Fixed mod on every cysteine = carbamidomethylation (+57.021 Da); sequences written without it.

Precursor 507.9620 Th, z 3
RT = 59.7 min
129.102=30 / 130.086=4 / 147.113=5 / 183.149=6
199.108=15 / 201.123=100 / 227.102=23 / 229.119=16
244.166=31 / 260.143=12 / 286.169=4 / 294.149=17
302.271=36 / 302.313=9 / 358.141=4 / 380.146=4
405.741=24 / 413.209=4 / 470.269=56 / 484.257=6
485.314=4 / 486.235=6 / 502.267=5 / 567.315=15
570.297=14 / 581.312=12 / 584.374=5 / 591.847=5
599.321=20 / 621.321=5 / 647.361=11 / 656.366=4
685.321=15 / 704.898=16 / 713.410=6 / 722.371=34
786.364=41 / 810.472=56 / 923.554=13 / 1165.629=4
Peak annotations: y1 +K = 147.113, y2 +P = 244.166, y4 +QL = 485.314, y5 +V = 584.374, y6 +E = 713.410, y7 +P = 810.472, y7^2+ = 405.741, y8 +L = 923.554, y10^2+ +MK = 591.847, y11^2+ +E = 656.366, y12^2+ +P = 704.898, y12^3+ = 470.269, b5 = 599.321, b10 = 1165.629, y1-H2O = 129.102, y1-NH3 = 130.086, y11-H2O^2+ = 647.361, b5-H2O = 581.312, a2 = 183.149, internal-PEM = 358.141, internal-PEMK = 486.235, internal-EMKL = 502.267, internal-PEVQL = 567.315
Likeliest peptide: LPEMKLPEVQLPK
How sure: 99%
Mods: none
Formula: C70H120N16O19S
Theoretical neutral mass: 1520.8636 Da
Mass error: +0.4 ppm
Explained intensity: 49%
Bond coverage: 11 of 12
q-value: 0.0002
Protein's organism: Homo sapiens
Measured neutral mass: 1520.864 Da

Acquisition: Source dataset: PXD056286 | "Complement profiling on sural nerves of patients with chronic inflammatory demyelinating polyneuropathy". The sample analysed here came from Homo sapiens. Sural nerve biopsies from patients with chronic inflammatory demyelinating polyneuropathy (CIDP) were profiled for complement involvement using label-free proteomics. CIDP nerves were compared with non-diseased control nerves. Conditions of this sample: material: sural nerve. Protein digestion was performed with trypsin. Note that the data were acquired on Q Exactive HF with HCD fragmentation.